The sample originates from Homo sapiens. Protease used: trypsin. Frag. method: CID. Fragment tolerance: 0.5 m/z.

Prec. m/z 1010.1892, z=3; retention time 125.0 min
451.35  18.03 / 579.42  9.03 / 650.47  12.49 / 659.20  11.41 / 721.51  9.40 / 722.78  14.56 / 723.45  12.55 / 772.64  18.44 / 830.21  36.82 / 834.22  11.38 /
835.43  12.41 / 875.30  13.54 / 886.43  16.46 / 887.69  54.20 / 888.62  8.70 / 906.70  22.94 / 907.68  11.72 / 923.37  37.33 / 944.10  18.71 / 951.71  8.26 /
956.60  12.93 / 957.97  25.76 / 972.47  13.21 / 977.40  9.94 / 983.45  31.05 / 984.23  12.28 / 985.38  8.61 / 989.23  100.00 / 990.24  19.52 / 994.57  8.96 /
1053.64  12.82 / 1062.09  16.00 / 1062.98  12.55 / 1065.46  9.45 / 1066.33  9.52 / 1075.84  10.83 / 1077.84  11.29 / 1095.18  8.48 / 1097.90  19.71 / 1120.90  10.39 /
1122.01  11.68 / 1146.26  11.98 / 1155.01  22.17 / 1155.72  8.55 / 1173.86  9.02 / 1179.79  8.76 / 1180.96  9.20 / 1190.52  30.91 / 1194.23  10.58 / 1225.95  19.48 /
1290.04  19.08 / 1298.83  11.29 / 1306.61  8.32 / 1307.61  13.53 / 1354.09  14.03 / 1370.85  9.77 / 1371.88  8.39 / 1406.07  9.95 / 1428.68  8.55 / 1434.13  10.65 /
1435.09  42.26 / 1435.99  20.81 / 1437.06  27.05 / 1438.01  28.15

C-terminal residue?
Lysine (K).

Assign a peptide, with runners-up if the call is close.
(tmtpro)-ILQEYVEHQVDDAMM(ox)ANAAQK(tmtpro)
How sure: 0.95

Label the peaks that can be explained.
451.35 y1, 579.42 y2, 650.47 y3, 659.20 b8²⁺ or b3, 721.51 y4, 772.64 b10²⁺, 830.21 b11²⁺, 835.43 y5, 887.69 b12²⁺, 906.70 y6, 907.68 y6 isotope, 923.37 b13²⁺, 951.71 b5, 1053.64 y7, 1062.09 b15²⁺, 1097.90 b16²⁺, 1120.90 y17²⁺, 1155.01 b17²⁺, 1179.79 b7, 1190.52 b18²⁺, 1225.95 b19²⁺, 1306.61 y20²⁺, 1370.85 y10, 1371.88 y10 isotope